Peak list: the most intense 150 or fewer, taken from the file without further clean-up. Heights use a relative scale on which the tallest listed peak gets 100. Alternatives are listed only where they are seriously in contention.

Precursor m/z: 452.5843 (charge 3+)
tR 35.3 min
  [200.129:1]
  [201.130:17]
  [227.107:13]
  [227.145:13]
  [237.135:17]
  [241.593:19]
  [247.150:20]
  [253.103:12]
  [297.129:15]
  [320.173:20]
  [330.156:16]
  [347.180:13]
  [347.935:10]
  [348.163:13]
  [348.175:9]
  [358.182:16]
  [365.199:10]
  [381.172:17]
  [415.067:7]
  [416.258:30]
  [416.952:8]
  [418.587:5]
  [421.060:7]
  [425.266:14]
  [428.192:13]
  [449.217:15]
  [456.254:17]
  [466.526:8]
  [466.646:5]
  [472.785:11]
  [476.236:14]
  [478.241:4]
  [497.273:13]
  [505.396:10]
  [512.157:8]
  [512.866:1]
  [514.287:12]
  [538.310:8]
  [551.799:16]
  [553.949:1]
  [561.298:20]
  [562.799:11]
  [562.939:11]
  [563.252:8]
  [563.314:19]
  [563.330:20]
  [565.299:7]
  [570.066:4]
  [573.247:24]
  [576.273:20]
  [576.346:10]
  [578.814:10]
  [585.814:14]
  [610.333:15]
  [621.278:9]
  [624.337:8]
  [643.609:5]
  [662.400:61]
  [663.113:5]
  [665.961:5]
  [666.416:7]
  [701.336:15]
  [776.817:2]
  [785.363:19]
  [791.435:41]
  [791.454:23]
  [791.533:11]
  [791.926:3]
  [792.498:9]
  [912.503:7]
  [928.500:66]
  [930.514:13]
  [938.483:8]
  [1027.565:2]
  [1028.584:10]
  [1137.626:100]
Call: TVQVHEVFLQR
Match confidence: 0.99
Modified residues: none
Molecular formula: C61H98N18O17
Error: -3.4 ppm
Explained intensity: 31%
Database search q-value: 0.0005
Observed mass: 1354.731 Da
Peak annotations: y3 = 416.258; y4 = 563.330; y5 = 662.400; y6 = 791.435; y7 = 928.500; y8 = 1027.565; y8(2+) = 514.287; b5 = 565.299; y9-H2O = 1137.626

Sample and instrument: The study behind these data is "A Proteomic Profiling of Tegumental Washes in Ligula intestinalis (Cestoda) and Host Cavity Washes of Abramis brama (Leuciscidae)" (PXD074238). The study characterises the host–parasite interface between Ligula intestinalis plerocercoids and their fish host, the common bream. Proteomes of tegumental washes from the parasite surface and of body cavity washes from infected and uninfected bream were compared, with each sample run in duplicate. Experimental condition: extract: PBS wash with protease inhibitors. Protein cleavage by trypsin. MS instrument: timsTOF Pro.